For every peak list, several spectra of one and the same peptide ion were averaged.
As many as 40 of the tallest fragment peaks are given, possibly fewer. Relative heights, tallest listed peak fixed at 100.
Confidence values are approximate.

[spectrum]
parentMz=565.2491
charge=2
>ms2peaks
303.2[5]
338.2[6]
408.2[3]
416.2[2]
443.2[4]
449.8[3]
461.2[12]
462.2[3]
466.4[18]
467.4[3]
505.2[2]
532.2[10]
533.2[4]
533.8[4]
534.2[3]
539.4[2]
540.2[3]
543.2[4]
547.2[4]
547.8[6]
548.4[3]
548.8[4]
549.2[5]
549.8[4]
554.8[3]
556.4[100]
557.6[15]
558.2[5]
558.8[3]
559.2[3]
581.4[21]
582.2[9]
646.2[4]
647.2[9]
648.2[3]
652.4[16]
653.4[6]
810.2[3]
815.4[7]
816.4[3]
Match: QGEYADYQR
Match confidence: 99%
Modified residues: none; Theoretical neutral mass: 1128.4836 Da; Matched intensity: 70%; Cleavages seen: 5 of 8
Ions assigned:
  303.2 y2+
  461.2 b4-NH3+
  462.2 b4-NH3+ 13C
  466.4 y3+
  467.4 y3+ 13C
  532.2 b5-NH3+
  533.2 b5-NH3+ 13C
  549.2 b5+
  556.4 prec-H2O++
  581.4 y4+
  646.2 b6-H2O+
  647.2 b6-NH3+
  648.2 b6-NH3+ 13C
  652.4 y5+
  653.4 y5+ 13C
  815.4 y6+
  816.4 y6+ 13C

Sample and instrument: The specimen is from Danio rerio. Fragmentation used: CID. Fragment masses are of low resolution, good to about 0.5 m/z.